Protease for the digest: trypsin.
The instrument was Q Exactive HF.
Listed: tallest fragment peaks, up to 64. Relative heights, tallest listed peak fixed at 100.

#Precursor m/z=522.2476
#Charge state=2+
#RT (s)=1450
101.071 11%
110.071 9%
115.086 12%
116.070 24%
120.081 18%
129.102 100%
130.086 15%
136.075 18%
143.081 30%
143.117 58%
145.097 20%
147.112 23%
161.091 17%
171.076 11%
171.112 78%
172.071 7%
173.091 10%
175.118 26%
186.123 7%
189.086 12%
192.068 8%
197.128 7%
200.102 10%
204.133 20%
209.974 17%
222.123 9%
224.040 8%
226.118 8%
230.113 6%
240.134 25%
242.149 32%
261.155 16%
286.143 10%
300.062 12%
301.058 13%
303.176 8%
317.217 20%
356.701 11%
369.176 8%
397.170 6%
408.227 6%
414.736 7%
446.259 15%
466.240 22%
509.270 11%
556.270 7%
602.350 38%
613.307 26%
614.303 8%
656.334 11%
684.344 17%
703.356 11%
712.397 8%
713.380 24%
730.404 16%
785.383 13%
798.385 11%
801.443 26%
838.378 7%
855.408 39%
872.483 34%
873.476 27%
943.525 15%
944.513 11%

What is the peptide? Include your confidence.
STGNAFYQR
Chance of being right: 0.99
Not ruled out: -

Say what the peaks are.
[(101.071, "imm Q"), (120.081, "imm F"), (136.075, "imm Y"), (161.091, "a2"), (171.076, "b2-H2O"), (175.118, "y1"), (189.086, "b2"), (303.176, "y2"), (466.240, "y3"), (613.307, "y4"), (684.344, "y5"), (798.385, "y6"), (838.378, "y7-NH3"), (855.408, "y7")]
Likely interfering peptide: VAAAQGVELGK/2 at m/z 521.80, with y1 147.112, b2 171.112, y2 204.133, b3 242.149, y3 317.217, y4 446.259, y6 602.350, y7 730.404, y8 801.443, y9 872.483